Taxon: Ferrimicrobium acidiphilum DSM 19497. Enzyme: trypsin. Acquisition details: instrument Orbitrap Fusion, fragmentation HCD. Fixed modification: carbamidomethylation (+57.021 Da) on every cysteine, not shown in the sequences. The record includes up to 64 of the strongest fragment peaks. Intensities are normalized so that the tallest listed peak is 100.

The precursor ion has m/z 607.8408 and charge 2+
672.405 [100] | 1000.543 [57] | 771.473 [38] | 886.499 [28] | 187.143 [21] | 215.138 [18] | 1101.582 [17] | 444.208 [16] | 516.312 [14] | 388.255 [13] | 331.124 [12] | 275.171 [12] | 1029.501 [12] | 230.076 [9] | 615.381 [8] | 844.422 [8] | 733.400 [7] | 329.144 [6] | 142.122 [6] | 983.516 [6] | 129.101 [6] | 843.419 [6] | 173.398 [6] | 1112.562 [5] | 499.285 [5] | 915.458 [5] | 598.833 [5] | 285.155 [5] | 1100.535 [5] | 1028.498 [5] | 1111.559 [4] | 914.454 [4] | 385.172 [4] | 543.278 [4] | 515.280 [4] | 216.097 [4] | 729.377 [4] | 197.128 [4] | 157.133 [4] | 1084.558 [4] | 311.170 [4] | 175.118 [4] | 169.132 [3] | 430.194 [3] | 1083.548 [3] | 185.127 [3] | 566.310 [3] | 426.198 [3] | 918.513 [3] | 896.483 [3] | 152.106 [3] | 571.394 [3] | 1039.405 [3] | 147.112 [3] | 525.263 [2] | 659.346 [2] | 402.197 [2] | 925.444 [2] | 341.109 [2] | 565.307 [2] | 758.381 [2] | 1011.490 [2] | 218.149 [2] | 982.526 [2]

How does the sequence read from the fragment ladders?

The precursor sits at m/z 607.8408 with charge 2+, so the neutral mass is 1213.667 Da.

y series, C-terminal residue first, counted from water plus a proton (19.018):
y1 147.112: +128.094 = K
y2 218.149: +71.037 = A
y3 275.171: +57.022 = G
y4 388.255: +113.084 = L/I
y5 516.312: +128.057 = Q
y6 615.381: +99.069 = V
y7 672.405: +57.024 = G
y8 771.473: +99.068 = V
y9 886.499: +115.026 = D
y10 1000.543: +114.044 = N
y11 1101.582: +101.039 = T
Step from the final y ion to the whole peptide (MH+): 113.09 = L/I

b fragments, read from the N-terminus, starting with one proton (1.007):
b2 215.138: +214.131 = a gap consistent with L/I + T
b4 444.208: +229.070 = a gap consistent with D + N
b5 543.278: +99.070 = V

Spectrum assigned to LTNDVGVQIGAK (calc. 1213.667 Da). The steps do not tell L from I, so the letters chosen there are not shown by the ladders.

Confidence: secure, 99%
Labelled peaks:
y7 672.405
y10 1000.543
y8 771.473
y9 886.499
a2 187.143
b2 215.138
y11 1101.582
b4 444.208
y5 516.312
y4 388.255
int(TND) 331.124
y3 275.171
int(ND) 230.076
y6 615.381
int(NDV) 329.144
y10-17 983.516
y1-18 129.101
y5-17 499.285
precursor-18^2 598.833
int(GVQ) 285.155
b5 543.278
a5 515.280
int(TN) 216.097
b2-18 197.128
y11-17 1084.558
b3-18 311.170
int(TNDV) 430.194
b4-18 426.198
y1 147.112
b5-18 525.263
y2 218.149
y10-18 982.526